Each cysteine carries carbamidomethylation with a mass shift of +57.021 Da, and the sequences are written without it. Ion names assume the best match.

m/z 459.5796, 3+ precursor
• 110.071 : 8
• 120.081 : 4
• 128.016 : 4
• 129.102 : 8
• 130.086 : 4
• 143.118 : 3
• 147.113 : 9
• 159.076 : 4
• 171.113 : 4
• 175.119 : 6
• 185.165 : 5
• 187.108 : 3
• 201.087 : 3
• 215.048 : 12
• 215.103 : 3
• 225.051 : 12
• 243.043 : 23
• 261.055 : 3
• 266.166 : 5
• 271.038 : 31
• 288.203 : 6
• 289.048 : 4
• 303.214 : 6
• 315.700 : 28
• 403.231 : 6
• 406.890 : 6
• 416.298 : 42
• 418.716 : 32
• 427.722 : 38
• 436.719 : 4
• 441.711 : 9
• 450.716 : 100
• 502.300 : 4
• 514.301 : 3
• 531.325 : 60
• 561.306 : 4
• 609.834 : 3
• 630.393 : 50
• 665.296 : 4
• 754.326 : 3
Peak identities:
175.119,y1
561.306,y11++
609.834,y12++
406.890,y12+++
159.076,b2
110.071,imm(H)
Top candidate: GTPPAGLATEAHVR
Match confidence: 60%
Runners-up: another sequence or form 40%
Observed mass: 1375.717 Da

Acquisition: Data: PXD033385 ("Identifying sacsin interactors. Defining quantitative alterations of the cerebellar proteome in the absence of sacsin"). Species in the dataset: Homo sapiens and Mus musculus. Proteolysis: trypsin. Precursor fragmentation: HCD.